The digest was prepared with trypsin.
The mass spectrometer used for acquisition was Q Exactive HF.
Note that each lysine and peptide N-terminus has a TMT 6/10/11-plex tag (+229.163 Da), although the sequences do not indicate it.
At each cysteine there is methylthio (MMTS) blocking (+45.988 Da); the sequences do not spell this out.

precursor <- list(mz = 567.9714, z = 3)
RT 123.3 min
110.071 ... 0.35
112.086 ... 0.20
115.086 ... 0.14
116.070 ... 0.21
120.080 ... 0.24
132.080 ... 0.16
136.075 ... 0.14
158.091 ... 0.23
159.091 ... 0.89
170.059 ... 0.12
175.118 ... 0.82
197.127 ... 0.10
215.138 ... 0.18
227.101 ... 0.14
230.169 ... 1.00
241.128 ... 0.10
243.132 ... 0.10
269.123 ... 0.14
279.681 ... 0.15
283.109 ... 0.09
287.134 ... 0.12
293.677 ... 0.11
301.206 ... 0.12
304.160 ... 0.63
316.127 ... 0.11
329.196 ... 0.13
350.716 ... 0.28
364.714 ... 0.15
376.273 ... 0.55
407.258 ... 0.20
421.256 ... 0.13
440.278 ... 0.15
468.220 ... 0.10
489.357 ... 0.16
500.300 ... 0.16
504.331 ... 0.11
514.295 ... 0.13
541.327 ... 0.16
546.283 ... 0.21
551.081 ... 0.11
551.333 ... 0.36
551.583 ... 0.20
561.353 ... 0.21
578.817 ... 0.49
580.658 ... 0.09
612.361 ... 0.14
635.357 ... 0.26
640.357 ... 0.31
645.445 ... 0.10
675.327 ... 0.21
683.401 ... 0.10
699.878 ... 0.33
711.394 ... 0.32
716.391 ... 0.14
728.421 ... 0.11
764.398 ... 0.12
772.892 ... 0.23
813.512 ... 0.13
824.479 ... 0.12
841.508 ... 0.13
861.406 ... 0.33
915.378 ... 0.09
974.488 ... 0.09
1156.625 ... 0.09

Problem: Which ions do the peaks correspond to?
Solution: 112.09 imm. R-NH3; 158.09 y1-NH3; 159.09 imm. W; 175.12 y1; 215.14 int EL-CO; 230.17 cleaved tag; 243.13 int EL; 287.13 y2-NH3; 293.68 b3++; 301.21 b1; 304.16 y2; 316.13 int WE; 329.20 b4++; 364.71 b5++; 421.26 b6++; 440.28 b2-NH3; 514.30 b7++; 546.28 y4; 578.82 b8++; 635.36 b9++; 640.36 b4-NH3; 675.33 y5; 699.88 b10++; 711.39 b5-NH3; 728.42 b5; 764.40 b11++; 813.51 a6; 824.48 b6-NH3; 841.51 b6; 861.41 y6; 974.49 y7; 1156.63 b8

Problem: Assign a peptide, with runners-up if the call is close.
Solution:
#1 AREAAIWELEER [0.99]

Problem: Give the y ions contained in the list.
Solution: y1, y2, y4, y5, y6 and y7.